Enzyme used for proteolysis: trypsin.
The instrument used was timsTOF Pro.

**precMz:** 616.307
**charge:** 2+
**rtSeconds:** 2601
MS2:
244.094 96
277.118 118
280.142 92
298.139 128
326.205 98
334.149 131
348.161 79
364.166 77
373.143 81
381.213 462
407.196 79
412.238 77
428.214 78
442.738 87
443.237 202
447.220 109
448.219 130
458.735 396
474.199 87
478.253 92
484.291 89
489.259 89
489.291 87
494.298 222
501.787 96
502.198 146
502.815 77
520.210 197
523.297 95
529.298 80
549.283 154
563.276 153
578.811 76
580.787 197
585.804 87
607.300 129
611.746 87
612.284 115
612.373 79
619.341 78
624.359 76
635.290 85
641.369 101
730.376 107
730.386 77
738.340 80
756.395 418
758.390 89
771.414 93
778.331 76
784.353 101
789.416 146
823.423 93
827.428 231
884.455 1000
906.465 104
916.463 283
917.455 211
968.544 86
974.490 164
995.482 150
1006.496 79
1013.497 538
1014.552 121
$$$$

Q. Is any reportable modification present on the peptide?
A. No, none to report.

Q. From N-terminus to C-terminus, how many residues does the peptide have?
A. 11 residues in total.

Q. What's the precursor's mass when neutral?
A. The neutral mass is 1230.599 Da, from (m/z − 1.00728) × 2.

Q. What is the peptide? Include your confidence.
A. AFEGADFIYAK - 0.99

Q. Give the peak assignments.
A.
ion	m/z
y3	381.213
y4	494.298
y5	641.369
y6	756.395
y7	827.428
y8	884.455
y9	1013.497
y10 2+	580.787
b3	348.161
y9-H2O	995.482
prec-H2O 2+	607.300
GAD internal	244.094

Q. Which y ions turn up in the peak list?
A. y3, y4, y5, y6, y7, y8, y9 and y10.